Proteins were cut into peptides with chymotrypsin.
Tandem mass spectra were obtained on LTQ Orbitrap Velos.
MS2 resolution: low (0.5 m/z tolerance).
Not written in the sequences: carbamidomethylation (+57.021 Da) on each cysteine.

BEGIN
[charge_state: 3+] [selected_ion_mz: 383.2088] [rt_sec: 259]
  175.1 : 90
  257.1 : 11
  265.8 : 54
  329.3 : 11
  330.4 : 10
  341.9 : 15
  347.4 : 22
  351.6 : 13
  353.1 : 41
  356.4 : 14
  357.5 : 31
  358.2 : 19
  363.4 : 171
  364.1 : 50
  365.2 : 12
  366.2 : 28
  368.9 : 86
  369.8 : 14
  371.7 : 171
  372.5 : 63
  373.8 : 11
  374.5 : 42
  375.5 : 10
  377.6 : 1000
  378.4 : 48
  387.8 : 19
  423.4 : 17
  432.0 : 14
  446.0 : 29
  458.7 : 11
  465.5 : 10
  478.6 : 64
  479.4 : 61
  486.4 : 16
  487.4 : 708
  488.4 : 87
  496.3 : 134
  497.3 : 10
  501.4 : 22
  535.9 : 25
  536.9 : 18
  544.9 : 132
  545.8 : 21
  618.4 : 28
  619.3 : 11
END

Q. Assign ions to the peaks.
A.
- 377.6: parent-H2O+++
- 487.4: b8++
- 496.3: y8++
- 175.1: y1
- 265.8: y4++
- 374.5: y3
- 446.0: y7++
- 618.4: b5
- 619.3: b5 iso1
- 375.5: y3 iso1

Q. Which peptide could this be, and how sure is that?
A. RTACERAKR
P(correct): 99%

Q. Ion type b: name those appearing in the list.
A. b5 and b8.

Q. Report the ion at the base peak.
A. m/z 377.6 is identified as parent-H2O+++, representing the whole peptide after loss of water.

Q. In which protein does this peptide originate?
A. Heat shock-related 70 kDa protein 2 (HSPA2, P54652), residues 267 to 275 (other genes whose proteins hold it: 5).

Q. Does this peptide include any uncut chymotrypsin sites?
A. No site was missed.